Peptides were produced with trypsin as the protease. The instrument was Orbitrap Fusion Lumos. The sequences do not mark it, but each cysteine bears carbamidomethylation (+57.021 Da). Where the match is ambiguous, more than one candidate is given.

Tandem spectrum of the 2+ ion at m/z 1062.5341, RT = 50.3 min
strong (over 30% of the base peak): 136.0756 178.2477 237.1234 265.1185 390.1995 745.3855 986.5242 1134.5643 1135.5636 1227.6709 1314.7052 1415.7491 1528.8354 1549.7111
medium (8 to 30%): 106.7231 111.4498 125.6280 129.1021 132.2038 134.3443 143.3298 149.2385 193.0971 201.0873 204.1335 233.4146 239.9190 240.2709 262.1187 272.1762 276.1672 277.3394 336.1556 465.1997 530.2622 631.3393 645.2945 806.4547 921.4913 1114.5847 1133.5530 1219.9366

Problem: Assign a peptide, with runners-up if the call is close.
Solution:
  TYAEMLTSLQQLNLQGADK, 99%

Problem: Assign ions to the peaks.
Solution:
  390.20 y4
  631.34 y6
  745.39 y7
  986.52 y9
  1114.58 y10
  1227.67 y11
  1314.71 y12
  1415.75 y13
  1528.84 y14
  265.12 b2
  336.16 b3
  465.20 b4
  129.10 y1-H2O
  237.12 a2
  201.09 internal AE
  136.08 imm. Y